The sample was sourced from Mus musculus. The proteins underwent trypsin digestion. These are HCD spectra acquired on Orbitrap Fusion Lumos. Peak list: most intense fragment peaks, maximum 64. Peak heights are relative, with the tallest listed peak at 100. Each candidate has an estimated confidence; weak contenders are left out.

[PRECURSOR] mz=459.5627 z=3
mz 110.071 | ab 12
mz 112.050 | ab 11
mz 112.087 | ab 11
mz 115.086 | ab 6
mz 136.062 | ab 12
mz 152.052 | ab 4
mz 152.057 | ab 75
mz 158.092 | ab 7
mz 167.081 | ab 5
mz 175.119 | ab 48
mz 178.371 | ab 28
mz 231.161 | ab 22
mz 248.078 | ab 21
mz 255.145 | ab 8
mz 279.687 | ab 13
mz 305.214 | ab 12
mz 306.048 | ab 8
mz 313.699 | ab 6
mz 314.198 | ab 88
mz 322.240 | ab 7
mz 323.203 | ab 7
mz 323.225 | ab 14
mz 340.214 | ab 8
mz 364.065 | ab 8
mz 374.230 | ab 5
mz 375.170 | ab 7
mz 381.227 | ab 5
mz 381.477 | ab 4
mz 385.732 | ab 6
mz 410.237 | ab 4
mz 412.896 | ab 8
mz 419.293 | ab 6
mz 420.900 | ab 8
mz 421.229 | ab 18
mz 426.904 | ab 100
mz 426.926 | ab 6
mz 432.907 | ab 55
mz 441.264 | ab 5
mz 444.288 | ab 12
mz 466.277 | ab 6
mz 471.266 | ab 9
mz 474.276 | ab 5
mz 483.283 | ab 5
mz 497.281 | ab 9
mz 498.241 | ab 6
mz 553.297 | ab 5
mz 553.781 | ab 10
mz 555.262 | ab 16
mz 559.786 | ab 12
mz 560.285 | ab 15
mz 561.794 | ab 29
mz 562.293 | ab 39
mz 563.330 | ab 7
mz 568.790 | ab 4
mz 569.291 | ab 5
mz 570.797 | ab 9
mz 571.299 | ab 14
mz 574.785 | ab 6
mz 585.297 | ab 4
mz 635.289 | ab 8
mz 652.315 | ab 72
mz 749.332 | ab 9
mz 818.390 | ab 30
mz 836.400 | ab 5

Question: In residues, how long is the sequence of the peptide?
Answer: A total of 9 residues.

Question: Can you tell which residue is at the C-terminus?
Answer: It is arginine (R).

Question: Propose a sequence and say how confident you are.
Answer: (tmtpro)-RPS(ph)PGGHER - 0.99

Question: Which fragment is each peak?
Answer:
* 110.071 = imm H
* 112.087 = imm R-17
* 158.092 = y1-17
* 175.119 = y1
* 231.161 = b1^2+
* 279.687 = b2^2+
* 305.214 = intact tag
* 314.198 = b3-98^2+
* 426.904 = prec-98^3+
* 498.241 = y4
* 555.262 = y5
* 635.289 = y6-17
* 652.315 = y6
* 818.390 = y8-98

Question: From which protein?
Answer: Nuclear protein 1 (Nupr1, Q9WTK0), residues 56 to 64.

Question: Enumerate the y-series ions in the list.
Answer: y1, y4, y5 and y6.

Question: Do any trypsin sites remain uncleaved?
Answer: It has none.

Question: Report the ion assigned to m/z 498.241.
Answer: It is y4 at m/z 498.241: the last 4 residues (GHER), charge 1+.